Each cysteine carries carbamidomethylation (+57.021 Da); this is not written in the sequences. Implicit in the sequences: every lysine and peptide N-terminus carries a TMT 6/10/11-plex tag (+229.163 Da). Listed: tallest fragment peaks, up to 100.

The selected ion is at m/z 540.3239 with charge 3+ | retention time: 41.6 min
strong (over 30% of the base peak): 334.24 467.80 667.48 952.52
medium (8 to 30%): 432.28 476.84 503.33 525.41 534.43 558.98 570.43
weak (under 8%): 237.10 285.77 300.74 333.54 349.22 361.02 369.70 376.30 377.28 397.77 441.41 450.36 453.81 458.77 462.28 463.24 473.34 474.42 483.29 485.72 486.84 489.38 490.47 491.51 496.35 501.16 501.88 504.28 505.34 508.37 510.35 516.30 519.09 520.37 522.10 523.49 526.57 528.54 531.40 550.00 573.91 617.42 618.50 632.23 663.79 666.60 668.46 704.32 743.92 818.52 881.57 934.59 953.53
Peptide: SSVPPPSAPPPK
P(correct): 0.99
Modified residues: only the fixed ones
Formula: C69[13C]8H125N15[15N]2O20
Calculated monoisotopic mass: 1617.9496 Da
Precursor error: +0.2 ppm
Bond coverage: 6 of 11
From protein: Nucleolar and coiled-body phosphoprotein 1 (NOLC1, Q14978)
Residues: 290-301
Organism: Homo sapiens
Precursor neutral mass: 1617.950 Da
Peptide ends: one end was not made by the enzyme
Ion assignments: y(3)^2 = 285.77, y(4)^2 = 334.24, b(6)^2 = 397.77, b(7)-H2O^2 = 432.28, b(7)^2 = 441.41, b(8)-H2O^2 = 467.80, y(2) = 473.34, y(2)+i = 474.42, b(8)^2 = 476.84, b(3) = 503.33, b(3)+i = 504.28, b(9)-H2O^2 = 516.30, b(9)^2 = 525.41, prec-H2O^3 = 534.43, y(9)^2 = 558.98, y(3) = 570.43, y(4) = 667.48, y(4)+i = 668.46, b(7) = 881.57, b(8)-H2O = 934.59, b(8) = 952.52, b(8)+i = 953.53

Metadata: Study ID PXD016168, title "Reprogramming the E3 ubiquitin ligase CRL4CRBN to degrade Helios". In terms of species, the sample is from Homo sapiens. Recorded for this sample: run type: fraction series; strain: Jurkat; material: cells; health: T-cell acute lymphoblastic leukemia cell line; time: 4 hours; tmt channels: vehicle (DMSO) x3, ALV1 1 µM, ALV2 1 µM; fraction: 15. The proteins were cleaved with trypsin. Spectra were recorded on Orbitrap Fusion Lumos using CID fragmentation. MS2 resolution: low (0.5 m/z tolerance).